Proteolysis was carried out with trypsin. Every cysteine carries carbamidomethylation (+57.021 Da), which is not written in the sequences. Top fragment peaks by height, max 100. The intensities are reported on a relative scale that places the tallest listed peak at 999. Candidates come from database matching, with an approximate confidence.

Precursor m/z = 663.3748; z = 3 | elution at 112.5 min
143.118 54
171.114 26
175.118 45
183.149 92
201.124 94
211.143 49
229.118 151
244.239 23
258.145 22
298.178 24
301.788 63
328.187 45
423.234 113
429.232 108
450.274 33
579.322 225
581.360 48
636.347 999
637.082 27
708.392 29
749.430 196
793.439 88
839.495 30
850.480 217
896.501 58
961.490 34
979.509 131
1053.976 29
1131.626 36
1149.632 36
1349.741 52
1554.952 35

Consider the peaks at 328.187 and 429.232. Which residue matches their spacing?
With a residue mass of 101.048, threonine (T) matches the gap of 101.045.

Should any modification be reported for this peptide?
No.

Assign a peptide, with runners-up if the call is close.
LDVTPLSLGIETLGGVFTR
Reliability: firm, 99%

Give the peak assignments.
- internal-LG-CO, 143.118
- internal-LG, 171.114
- y1+, 175.118
- internal-PL-CO, 183.149
- a2+, 201.124
- internal-PL, 211.143
- b2+, 229.118
- internal-SLG, 258.145
- internal-VTP, 298.178
- b3+, 328.187
- y3+, 423.234
- b4+, 429.232
- y5+, 579.322
- y6+, 636.347
- b7-H2O+, 708.392
- y7+, 749.430
- b8+, 839.495
- y8+, 850.480
- b9+, 896.501
- y9+, 979.509
- y11-H2O+, 1131.626
- y11+, 1149.632
- y13+, 1349.741

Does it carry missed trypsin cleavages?
It has none.